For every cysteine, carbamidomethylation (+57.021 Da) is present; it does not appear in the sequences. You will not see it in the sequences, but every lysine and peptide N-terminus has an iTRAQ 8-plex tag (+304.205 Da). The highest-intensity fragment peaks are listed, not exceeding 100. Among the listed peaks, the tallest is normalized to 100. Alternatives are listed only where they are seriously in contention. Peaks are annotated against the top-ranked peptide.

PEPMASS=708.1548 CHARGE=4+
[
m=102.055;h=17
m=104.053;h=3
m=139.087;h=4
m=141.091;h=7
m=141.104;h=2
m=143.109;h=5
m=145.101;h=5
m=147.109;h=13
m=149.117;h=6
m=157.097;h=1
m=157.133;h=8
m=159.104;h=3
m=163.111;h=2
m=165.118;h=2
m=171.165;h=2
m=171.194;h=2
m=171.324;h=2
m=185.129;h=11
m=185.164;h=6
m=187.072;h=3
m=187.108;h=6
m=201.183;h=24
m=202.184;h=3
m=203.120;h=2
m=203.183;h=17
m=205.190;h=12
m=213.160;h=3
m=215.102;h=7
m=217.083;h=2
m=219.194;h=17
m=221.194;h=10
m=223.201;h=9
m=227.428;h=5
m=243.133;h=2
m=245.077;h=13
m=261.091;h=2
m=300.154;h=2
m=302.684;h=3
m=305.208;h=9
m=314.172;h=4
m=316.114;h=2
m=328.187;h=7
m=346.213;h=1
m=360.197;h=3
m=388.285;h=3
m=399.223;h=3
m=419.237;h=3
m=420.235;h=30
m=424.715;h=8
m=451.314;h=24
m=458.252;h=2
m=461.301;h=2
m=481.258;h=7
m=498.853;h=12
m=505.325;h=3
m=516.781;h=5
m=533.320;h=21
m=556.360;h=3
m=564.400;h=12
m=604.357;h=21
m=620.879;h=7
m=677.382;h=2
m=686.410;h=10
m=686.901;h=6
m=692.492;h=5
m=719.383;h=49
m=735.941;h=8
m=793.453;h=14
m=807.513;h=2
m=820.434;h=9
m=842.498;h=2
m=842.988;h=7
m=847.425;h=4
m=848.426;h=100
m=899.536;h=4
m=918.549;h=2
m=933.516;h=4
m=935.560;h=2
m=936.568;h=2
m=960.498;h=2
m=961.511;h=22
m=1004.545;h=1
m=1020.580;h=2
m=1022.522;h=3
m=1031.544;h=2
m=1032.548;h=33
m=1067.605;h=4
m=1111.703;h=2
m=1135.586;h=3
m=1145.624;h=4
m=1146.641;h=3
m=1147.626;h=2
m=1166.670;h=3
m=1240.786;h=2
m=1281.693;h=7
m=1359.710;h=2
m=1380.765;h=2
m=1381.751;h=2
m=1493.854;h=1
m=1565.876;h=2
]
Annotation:
451.314 → y1 +K
564.400 → y2 +L
498.853 → y3^2+ +K
556.360 → y4^2+ +D
620.879 → y5^2+ +E
686.410 → y6^2+ +M
735.941 → y7^2+ +V
793.453 → y8^2+ +D
842.988 → y9^2+ +V
899.536 → y10^2+ +L
420.235 → b1 +D
533.320 → b2 +L
604.357 → b3 +A
719.383 → b4 +D
848.426 → b5 +E
961.511 → b6 +I
1032.548 → b7 +A
1145.624 → b8 +L
1359.710 → b10 +VD
505.325 → a2
820.434 → a5
933.516 → a6
1004.545 → a7
157.133 → int LA-CO
185.129 → int LA
185.164 → int LV-CO
187.072 → int AD
187.108 → int VD-CO
213.160 → int LV
215.102 → int VD
217.083 → int DE-CO
243.133 → int EI
245.077 → int DE
261.091 → int ME
300.154 → int LAD
314.172 → int EIA
316.114 → int ADE
328.187 → int LVD
399.223 → int ALVD
102.055 → immonium E
104.053 → immonium M
305.208 → whole tag
Peptide: DLADEIALVDVMEDKLK
Probability correct: 99%
Precursor error: -2.6 ppm | Matched intensity: 66% | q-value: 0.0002

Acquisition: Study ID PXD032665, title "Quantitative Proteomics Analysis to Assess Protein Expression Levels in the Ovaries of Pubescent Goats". Source species: Capra hircus. Recorded for this sample: strain: Anhui white goat; material: ovary; itraq mix: prepubertal and pubertal ovaries. The digestion used trypsin. Data acquired on Q Exactive HF.